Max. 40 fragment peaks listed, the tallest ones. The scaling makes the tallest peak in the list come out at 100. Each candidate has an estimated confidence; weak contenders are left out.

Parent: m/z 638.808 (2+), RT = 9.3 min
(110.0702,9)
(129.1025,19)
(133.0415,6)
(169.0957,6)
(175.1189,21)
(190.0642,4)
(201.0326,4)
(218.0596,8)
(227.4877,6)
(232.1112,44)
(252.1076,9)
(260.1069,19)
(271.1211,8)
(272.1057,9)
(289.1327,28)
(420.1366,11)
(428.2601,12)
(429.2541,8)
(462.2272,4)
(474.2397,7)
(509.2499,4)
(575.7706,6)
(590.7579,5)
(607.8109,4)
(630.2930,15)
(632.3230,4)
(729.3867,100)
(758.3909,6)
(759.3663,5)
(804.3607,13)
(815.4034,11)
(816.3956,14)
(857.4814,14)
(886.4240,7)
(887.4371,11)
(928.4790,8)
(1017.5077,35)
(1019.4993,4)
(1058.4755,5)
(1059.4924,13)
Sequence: C(+57.02)VC(+57.02)KPAVTGER (prob. 99%)
Modifications: carbamidomethylation on C1 and carbamidomethylation on C3
Monoisotopic mass: 1275.6064 Da
Backbone bonds with an ion: 5 of 10
Observed mass: 1275.601 Da
Marked peaks: 729.3867 y7 | 232.1112 a2 | 1017.5077 y9 | 289.1327 internal C(+57.02)K | 175.1189 y1 | 260.1069 b2 | 630.2930 precursor-NH3++ | 857.4814 y8 | 815.4034 b7 | 420.1366 b3 | 429.2541 y8++ | 133.0415 a1 | 169.0957 internal PA | 462.2272 y4

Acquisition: The sample was prepared from Bos taurus. Experimental condition: strain: Holstein; material: rumen epithelium. The digest was prepared with trypsin. Recorded with HCD fragmentation (instrument: Q Exactive HF).